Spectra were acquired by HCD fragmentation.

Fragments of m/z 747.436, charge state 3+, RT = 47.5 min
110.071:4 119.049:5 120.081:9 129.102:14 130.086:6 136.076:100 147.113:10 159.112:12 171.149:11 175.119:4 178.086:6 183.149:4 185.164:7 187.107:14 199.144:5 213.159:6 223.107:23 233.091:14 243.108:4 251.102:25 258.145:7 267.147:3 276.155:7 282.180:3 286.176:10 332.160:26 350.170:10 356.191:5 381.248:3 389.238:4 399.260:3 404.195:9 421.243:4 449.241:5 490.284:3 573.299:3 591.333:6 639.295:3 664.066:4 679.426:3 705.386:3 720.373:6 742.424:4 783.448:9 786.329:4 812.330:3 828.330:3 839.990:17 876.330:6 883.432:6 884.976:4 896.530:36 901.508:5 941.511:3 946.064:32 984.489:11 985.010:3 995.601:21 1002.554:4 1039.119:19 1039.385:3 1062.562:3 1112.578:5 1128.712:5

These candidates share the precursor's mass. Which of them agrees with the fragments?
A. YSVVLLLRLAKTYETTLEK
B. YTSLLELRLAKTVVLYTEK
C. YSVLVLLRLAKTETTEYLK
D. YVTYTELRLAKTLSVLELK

Answer: A
Matched b and y fragment ions: 20 for A, 3 for B, 13 for C and 3 for D.

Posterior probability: 99%
Marked peaks:
147.113,y1
276.155,y2
389.238,y3
490.284,y4
591.333,y5
720.373,y6
883.432,y7
984.489,y8
1112.578,y9
783.448,y13++
839.990,y14++
896.530,y15++
946.064,y16++
995.601,y17++
664.066,y17+++
1039.119,y18++
251.102,b2
350.170,b3
449.241,b4
1128.712,b10
679.426,b12++
129.102,y1-H2O
130.086,y1-NH3
258.145,y2-H2O
233.091,b2-H2O
332.160,b3-H2O
223.107,a2
421.243,a4
159.112,internal SV-CO
171.149,internal VV-CO
185.164,internal VL-CO
187.107,internal SV
199.144,internal VV
213.159,internal VL
286.176,internal SVV
399.260,internal SVVL
136.076,Y immonium
Likely also present: FFLC[Carbamidomethyl]AM[Oxidation]YAPIC[Carbamidomethyl]TLEFLHDPIKPC[Carbamidomethyl]K, 4+, precursor 747.61. Ions: y3 404.195, b5 639.295, y6 742.424, b6 786.329